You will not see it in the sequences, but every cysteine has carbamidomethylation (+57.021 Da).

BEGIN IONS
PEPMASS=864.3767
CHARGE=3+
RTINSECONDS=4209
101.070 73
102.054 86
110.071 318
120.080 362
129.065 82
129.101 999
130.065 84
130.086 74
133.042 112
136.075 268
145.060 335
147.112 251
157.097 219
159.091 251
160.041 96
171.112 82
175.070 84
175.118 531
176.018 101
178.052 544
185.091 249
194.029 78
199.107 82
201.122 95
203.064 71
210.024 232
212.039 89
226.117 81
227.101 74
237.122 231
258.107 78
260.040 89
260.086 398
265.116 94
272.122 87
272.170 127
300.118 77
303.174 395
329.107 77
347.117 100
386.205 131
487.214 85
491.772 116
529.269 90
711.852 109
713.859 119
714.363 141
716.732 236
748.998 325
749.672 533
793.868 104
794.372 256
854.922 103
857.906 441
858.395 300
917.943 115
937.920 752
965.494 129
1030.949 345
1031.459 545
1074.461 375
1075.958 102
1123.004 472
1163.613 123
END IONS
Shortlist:
1) SGDSPSWCQCGNCLPSRLPEQR | 0.99
Mods: only the fixed ones; Calculated monoisotopic mass: 2590.1111 Da; Mass error: -1.1 ppm; Bonds covered: 13 of 21; Protein's organism: Mus musculus; Measured neutral mass: 2590.108 Da; Order taken from the database: S1-G2, G11-L14, P15-L18, P19-E20
Ion assignments: 937.920 -> y15++; 1031.459 -> y16++ isotope; 175.118 -> y1; 1123.004 -> y18++; 857.906 -> y14++; 260.086 -> b3; 303.174 -> y2; 1074.461 -> y17++; 1030.949 -> y16++; 145.060 -> b2; 159.091 -> immonium W; 714.363 -> y12++ isotope; 713.859 -> y12++; 491.772 -> y8++; 133.042 -> immonium C(cam); 793.868 -> y13++; 347.117 -> b4; 529.269 -> y4; 272.122 -> SPS internal; 102.054 -> immonium E; 329.107 -> b4-H2O; 300.118 -> DSP internal; 101.070 -> immonium Q

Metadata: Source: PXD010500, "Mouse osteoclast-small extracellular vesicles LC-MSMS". This sample is of Mus musculus origin. Cleaved with trypsin. Instrument used: Q Exactive.